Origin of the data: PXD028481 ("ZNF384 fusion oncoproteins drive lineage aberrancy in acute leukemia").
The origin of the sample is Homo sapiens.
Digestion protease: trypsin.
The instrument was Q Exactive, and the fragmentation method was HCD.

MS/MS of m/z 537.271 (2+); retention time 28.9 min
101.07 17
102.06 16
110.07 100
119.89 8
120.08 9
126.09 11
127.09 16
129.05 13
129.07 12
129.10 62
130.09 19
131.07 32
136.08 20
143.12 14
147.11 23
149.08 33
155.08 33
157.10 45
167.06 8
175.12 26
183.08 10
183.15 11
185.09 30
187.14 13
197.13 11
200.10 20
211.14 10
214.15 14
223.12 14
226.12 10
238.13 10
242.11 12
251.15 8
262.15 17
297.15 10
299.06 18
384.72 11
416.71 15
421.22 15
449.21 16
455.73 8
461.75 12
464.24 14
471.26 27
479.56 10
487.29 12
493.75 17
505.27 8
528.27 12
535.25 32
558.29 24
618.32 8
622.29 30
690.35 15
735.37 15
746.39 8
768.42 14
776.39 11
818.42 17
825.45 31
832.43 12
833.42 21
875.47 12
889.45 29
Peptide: SPGPLSPSGM(ox)K
Reliability: confident, 98%
Lower-ranked matches: none in contention
Modifications: oxidation on M10 | Theoretical neutral mass: 1072.5223 Da | Bonds covered: 7 of 10 | Protein: Transcription factor E2-alpha (TCF3, P15923) | Species: Homo sapiens | Residues the ladder does not order: P7-M10
What each peak is: 129.10 -> y1-H2O, 130.09 -> y1-NH3, 147.11 -> y1, 157.10 -> a2, 185.09 -> b2, 242.11 -> b3, 384.72 -> y8-CH4SO^2, 416.71 -> y8^2, 461.75 -> y10-CH4SO^2, 471.26 -> y5-CH4SO, 493.75 -> y10^2, 505.27 -> precursor-CH4SO^2, 535.25 -> y5, 558.29 -> y6-CH4SO, 618.32 -> b7-H2O, 622.29 -> y6, 735.37 -> y7, 768.42 -> y8-CH4SO, 825.45 -> y9-CH4SO, 832.43 -> y8, 889.45 -> y9